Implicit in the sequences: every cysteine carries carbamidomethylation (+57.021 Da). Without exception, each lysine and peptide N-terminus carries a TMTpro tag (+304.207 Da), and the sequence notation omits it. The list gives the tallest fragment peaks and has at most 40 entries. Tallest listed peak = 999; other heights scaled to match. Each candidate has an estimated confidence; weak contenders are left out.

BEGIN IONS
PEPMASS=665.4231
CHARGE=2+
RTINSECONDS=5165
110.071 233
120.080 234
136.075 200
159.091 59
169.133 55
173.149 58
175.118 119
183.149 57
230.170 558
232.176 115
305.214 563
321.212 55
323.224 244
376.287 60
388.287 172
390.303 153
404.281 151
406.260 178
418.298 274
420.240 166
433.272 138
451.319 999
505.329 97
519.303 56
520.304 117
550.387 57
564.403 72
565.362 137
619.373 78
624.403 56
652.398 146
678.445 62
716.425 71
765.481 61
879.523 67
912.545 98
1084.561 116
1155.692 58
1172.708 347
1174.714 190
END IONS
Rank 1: IAYLGGK
How sure: 0.85
Alternatives: none
Molecular formula: C50[13C]14H106N10[15N]4O15; Calculated mass: 1328.8313 Da; Cleavages seen: 4 of 6; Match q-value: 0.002; Protein: Type II iodothyronine deiodinase (Dio2, Q9Z1Y9); Residues: 235-241; Taxon: Mus musculus; Measured neutral mass: 1328.832 Da
Ions assigned: 451.319: y1, 305.214: cleaved tag, 418.298: b1, 136.075: imm(Y), 390.303: a1, 652.398: b3, 565.362: y3, 912.545: y6, 879.523: b6, 678.445: y4, 765.481: b4, 624.403: a3

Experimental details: Organism: Mus musculus. The sample: material: chondrocytes; extract: total protein (unenriched); fraction: 11. Proteins were proteolysed with trypsin. Measurements were performed with Orbitrap Fusion Lumos as the instrument.